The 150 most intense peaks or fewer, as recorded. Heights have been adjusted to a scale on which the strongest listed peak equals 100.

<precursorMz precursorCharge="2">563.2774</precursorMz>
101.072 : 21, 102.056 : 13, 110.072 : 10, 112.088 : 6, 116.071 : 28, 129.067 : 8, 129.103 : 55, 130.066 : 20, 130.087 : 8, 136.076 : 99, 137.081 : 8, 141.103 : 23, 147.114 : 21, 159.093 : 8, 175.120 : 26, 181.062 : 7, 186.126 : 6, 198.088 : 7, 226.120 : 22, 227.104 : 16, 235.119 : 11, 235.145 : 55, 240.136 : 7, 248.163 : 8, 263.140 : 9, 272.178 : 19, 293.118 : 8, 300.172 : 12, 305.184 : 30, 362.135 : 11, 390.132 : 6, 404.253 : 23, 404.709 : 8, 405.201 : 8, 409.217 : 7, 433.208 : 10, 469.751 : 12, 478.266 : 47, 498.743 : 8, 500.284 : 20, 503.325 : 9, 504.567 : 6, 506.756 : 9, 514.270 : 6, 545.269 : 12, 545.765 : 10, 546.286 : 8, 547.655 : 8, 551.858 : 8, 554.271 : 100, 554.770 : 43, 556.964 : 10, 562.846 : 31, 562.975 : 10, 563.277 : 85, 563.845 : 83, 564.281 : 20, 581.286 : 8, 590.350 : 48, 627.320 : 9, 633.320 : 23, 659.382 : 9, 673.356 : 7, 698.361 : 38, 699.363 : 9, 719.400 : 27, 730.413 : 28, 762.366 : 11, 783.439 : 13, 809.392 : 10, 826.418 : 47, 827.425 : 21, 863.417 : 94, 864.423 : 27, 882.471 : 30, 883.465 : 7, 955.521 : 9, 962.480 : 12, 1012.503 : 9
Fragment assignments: y1 +K = 147.114; y2 +T = 248.163; y3 +G = 305.184; y4 +V = 404.253; y5 +V = 503.325; y6 +S = 590.350; y7 +E = 719.400; y8 +Y = 882.471; y1-H2O = 129.103; y1-NH3 = 130.087; b3-NH3 = 390.132; a1 = 101.072; precursor-H2O²⁺ = 554.271; precursor²⁺ = 563.277; immonium E = 102.056; immonium Y = 136.076; immonium Y isotope = 137.081; precursor-H2O²⁺ isotope = 554.770
Match: QDYESVVGTK
Probability: 99%
Other contenders: none close
Modifications: none | Formula: C48H76N12O19 | Mass error: +4.7 ppm | Cleavages seen: 8 of 9 | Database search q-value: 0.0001 | Protein: Sulfate adenylyltransferase (sat, A0A8S0WL52) | Order not fixed by the main ion series: Q1-D2

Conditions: Sample from Acididesulfobacillus acetoxydans. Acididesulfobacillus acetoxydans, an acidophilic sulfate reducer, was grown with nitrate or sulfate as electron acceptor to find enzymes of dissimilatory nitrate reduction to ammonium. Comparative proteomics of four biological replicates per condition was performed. Sample details: strain: DSM 29876; material: cells; medium: anoxic basal medium with glycerol and yeast extract; time: mid-exponential phase; treatment: sulfate as electron acceptor (20 mM sulfate). Proteins were proteolysed with trypsin. Measured on Orbitrap Exploris 480 (HCD).